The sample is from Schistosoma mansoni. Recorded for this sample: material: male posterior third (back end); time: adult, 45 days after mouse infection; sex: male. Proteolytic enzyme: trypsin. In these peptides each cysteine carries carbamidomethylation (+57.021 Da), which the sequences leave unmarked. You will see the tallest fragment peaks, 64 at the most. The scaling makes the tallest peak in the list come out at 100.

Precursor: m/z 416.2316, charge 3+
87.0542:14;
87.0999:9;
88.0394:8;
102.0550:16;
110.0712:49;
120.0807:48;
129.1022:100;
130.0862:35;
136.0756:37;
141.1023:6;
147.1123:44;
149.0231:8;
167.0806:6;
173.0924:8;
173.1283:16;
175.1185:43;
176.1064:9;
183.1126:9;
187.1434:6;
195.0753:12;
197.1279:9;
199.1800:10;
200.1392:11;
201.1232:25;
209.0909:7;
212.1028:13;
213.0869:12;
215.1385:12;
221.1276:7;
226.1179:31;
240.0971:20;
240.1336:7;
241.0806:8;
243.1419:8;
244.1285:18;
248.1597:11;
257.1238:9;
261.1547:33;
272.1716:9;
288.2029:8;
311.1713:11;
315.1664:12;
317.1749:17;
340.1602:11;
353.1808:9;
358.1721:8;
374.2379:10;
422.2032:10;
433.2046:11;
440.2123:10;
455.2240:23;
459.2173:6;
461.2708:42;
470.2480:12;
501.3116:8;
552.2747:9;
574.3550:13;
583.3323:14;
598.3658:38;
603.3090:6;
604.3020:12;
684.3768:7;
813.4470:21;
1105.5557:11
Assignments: a1 at 87.0542, immonium D at 88.0394, y1 at 175.1185, b2-NH3 at 226.1179, b2 at 243.1419, y2 at 288.2029, b3-H2O at 340.1602, b3 at 358.1721, b4 at 455.2240, y5 at 501.3116, b5 at 552.2747, y6 at 598.3658
Plausible peptides: {"NKDPPPPAAAIR": "fairly high"}
Modifications: none | Molecular formula: C55H91N17O16 | Calculated monoisotopic mass: 1245.6830 Da | Mass error: -8.0 ppm | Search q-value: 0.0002 | Taxon: Schistosoma mansoni | Order not fixed by the main ion series: N1-K2